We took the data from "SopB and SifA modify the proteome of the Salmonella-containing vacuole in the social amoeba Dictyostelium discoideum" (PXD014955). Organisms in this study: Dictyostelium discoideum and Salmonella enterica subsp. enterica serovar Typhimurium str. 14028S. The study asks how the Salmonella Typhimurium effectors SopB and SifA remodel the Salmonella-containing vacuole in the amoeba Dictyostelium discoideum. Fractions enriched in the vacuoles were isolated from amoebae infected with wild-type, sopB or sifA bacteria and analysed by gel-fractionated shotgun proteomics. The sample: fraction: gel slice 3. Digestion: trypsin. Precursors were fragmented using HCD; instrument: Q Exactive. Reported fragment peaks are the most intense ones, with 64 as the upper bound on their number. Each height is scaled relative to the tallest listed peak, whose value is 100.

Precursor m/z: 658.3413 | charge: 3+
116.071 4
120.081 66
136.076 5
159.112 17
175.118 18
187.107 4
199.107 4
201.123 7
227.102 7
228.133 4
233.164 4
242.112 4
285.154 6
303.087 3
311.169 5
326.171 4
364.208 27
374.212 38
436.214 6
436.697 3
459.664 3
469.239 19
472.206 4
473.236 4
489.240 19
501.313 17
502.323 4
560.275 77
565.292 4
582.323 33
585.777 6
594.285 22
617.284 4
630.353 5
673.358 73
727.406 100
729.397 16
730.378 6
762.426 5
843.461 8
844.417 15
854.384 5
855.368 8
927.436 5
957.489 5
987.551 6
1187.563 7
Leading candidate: (cam)-SPLNLFDTANGLIADAQR
ID confidence: medium
Assignments: 175.118 y1, 374.212 y3, 489.240 y4, 560.275 y5, 673.358 y6, 843.461 y8, 565.292 y11^2+, 242.112 b2, 469.239 b4, 582.323 b5, 729.397 b6, 844.417 b7, 1187.563 b11, 228.133 internal LN, 285.154 internal NGL, 120.081 imm(F)